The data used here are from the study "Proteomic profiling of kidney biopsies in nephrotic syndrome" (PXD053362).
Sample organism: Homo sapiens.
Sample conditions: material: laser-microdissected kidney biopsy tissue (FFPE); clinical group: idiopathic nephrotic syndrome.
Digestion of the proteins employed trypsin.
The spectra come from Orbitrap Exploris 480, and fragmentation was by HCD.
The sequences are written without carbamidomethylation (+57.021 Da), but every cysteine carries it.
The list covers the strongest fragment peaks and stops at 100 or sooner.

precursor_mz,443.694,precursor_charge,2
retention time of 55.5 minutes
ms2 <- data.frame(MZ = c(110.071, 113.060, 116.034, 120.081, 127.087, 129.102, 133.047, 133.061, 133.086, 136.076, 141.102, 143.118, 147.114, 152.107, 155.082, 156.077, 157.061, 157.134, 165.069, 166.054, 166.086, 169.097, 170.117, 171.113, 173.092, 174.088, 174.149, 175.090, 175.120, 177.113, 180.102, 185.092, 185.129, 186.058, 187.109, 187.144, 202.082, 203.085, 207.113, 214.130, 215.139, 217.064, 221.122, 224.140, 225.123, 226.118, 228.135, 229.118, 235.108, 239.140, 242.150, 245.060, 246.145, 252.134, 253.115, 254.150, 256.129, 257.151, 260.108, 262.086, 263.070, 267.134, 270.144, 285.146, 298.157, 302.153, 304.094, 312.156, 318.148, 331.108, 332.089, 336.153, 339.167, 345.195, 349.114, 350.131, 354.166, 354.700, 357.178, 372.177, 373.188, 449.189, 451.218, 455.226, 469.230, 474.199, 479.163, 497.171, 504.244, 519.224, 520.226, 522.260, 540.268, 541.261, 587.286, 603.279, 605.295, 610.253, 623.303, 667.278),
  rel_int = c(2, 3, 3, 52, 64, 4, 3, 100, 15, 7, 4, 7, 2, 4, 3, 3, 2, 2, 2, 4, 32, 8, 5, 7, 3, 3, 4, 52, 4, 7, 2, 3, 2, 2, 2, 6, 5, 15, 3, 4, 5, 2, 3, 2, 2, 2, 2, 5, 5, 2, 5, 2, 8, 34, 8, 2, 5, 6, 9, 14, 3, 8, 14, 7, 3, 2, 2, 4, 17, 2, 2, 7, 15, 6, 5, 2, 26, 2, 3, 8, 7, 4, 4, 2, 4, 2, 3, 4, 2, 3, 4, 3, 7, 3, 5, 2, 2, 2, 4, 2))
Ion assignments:
y(1)	166.09
y(2)	253.12
b(2)	203.09
b(3)	260.11
b(4)	373.19
b(5)	520.23
y(2)-H2O	235.11
y(3)-NH3	350.13
y(4)-NH3	497.17
y(5)-NH3	610.25
y(6)-NH3	667.28
a(2)	175.09
a(4)	345.20
int(MGI)	302.15
int(GIM(ox))	318.15
int(MGIM(ox))	449.19
imm F	120.08
Likeliest peptide: AMGIM(ox)NSF
Confidence: favoured
Also possible: none
Precursor neutral mass: 885.373 Da